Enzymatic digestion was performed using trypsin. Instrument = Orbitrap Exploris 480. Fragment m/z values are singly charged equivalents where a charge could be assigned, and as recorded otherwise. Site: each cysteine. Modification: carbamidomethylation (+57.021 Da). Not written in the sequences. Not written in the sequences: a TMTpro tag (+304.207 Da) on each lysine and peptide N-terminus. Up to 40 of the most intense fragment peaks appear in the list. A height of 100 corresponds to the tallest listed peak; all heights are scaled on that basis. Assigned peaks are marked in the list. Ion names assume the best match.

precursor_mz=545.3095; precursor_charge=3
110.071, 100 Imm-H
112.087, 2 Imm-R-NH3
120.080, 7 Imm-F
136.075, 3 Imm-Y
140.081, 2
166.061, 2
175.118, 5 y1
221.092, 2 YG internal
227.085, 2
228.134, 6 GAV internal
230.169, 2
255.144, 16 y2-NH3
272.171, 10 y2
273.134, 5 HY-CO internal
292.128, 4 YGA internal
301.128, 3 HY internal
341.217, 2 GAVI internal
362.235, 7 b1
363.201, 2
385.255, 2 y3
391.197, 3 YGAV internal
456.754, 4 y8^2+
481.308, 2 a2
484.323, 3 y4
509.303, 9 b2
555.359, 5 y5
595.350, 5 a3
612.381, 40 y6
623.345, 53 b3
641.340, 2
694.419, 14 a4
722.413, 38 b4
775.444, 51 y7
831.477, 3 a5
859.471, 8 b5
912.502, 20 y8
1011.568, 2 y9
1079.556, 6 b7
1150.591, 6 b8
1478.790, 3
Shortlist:
#1 GFNVHYGAVIPR 99%
Molecular formula: C70[13C]7H117N19[15N]2O18 | Calculated mass: 1632.9061 Da | Explained intensity: 97% | Backbone bonds with an ion: 11 of 11 | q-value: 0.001 | Precursor neutral mass: 1632.907 Da | Specificity: one end was not made by the enzyme | Residues the ladder does not order: none